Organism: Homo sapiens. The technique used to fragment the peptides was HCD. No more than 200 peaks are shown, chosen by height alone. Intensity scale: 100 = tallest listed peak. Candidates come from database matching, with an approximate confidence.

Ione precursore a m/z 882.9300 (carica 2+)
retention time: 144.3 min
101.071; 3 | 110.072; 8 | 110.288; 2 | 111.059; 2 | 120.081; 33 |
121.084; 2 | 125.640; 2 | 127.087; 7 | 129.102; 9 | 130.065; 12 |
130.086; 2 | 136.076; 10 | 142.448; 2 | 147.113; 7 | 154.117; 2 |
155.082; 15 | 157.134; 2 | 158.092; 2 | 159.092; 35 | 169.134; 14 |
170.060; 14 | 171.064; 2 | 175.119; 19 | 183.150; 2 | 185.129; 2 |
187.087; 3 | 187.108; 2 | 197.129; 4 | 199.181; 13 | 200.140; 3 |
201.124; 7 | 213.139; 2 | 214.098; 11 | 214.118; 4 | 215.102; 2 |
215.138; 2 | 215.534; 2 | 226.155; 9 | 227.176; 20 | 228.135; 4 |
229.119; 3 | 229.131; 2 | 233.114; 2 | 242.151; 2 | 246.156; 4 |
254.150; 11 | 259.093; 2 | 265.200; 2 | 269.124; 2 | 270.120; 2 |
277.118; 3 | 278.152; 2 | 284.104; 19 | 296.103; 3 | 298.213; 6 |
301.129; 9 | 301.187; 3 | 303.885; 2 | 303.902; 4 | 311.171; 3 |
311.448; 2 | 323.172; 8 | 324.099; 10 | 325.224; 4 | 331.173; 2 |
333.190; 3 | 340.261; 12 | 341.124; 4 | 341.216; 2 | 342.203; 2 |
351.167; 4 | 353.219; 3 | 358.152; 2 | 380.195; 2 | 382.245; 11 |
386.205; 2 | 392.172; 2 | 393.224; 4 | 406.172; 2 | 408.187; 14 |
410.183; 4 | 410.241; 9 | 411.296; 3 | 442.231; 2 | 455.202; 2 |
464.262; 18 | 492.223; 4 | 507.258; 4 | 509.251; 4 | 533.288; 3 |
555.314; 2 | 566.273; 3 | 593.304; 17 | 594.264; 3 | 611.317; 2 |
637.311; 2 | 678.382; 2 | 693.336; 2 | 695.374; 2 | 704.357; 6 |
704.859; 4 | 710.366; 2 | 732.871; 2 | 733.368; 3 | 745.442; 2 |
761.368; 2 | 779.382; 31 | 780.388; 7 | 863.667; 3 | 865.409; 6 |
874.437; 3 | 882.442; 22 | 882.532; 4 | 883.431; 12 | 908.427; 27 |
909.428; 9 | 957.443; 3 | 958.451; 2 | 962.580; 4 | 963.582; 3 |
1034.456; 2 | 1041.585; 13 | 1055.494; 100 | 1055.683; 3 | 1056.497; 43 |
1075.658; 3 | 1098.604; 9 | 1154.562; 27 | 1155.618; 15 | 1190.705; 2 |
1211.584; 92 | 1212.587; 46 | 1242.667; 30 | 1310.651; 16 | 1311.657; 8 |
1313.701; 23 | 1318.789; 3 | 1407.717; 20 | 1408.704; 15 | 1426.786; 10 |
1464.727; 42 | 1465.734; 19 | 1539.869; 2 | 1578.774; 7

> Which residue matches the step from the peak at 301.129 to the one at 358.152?
Gap 57.023: glycine (G), residue mass 57.021.

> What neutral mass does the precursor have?
It is 1763.845 Da, since (m/z − 1.00728) × 2 gives that value.

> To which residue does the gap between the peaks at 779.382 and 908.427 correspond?
Subtraction gives 129.045, which matches the residue mass of glutamate (E) (129.043).

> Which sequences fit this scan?
WNGPVGVFEWEAFAR (very strong)

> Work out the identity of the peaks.
imm(F) 120.081
imm(F) isotope 121.084
internal GP-CO 127.087
internal GP 155.082
y1-NH3+ 158.092
imm(W) 159.092
internal PV-CO 169.134
y1+ 175.119
internal PV 197.129
y2-NH3+ 229.131
y2+ 246.156
internal GPV 254.150
internal NGP 269.124
internal FE 277.118
b2-NH3+ 284.104
b2+ 301.129
internal GPVG 311.171
b3-NH3+ 341.124
internal PVGV 353.219
b3+ 358.152
y3+ 393.224
b4+ 455.202
y4+ 464.262
y5+ 593.304
b6-NH3+ 594.264
b7-NH3+ 693.336
y12++ 704.357
y12++ isotope 704.859
b7+ 710.366
y13++ 732.871
y13++ isotope 733.368
y6-H2O+ 761.368
y6+ 779.382
y6+ isotope 780.388
y7+ 908.427
y7+ isotope 909.428
y8+ 1055.494
y8+ isotope 1056.497
y9+ 1154.562
y10+ 1211.584
y10+ isotope 1212.587
y11+ 1310.651
y11+ isotope 1311.657
y12+ 1407.717
y13+ 1464.727
y13+ isotope 1465.734
y14+ 1578.774